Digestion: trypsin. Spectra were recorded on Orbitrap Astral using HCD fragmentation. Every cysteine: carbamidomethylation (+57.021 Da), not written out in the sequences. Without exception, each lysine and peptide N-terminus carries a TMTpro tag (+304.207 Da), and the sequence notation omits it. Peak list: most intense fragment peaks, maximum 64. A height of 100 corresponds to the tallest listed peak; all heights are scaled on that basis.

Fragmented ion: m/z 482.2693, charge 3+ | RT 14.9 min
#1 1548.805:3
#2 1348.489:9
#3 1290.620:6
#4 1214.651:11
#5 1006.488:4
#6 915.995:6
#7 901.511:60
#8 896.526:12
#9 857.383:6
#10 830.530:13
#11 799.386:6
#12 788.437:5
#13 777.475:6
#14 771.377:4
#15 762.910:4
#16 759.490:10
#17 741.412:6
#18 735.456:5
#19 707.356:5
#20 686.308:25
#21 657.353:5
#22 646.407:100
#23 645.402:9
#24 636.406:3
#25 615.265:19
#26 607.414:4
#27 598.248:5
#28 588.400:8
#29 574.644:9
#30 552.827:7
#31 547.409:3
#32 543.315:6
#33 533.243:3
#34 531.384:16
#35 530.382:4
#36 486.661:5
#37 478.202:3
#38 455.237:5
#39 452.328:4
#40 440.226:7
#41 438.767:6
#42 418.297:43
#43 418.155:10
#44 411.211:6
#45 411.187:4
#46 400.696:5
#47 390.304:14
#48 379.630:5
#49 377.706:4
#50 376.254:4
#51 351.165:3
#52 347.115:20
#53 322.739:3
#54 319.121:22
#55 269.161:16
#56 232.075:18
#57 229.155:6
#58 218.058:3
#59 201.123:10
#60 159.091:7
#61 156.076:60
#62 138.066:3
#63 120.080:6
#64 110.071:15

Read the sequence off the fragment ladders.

A neutral mass of 1443.786 Da follows from the precursor at m/z 482.2693 with charge 3+.

Series: y; read from: C-terminus; start: water plus a proton (19.018):
y1 156.076: +137.058 = H
y2 269.161: +113.085 = L/I
y3 455.237: +186.076 = W
y4 615.265: +160.028 = C(+57.02)
y5 686.308: +71.043 = A
y6 799.386: +113.078 = L/I
From the final y ion to the full peptide (MH+): 645.41 = an unread stretch

Start at 1.007 (a proton) and follow the b series from the N-terminus:
b1 418.297: +417.290 = L/I with the terminal +304.21
b2 531.384: +113.087 = L/I
b3 646.407: +115.023 = D
b4 759.490: +113.083 = L/I
b5 830.530: +71.040 = A

matched_peptide = LLDIACWIH; calculated_mass = 1443.787 Da. The mass differences alone cannot distinguish L from I.

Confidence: 99%
Marked peaks: b3 (646.407), y1 (156.076), b1 (418.297), y5 (686.308), int(CW-CO) (319.121), int(CW) (347.115), y4 (615.265), int(AC) (232.075), b2 (531.384), y2 (269.161), imm. H (110.071), a1 (390.304), b5 (830.530), int(ACW) (418.155), b4 (759.490), imm. W (159.091), y6 (799.386), y3 (455.237), y1-H2O (138.066)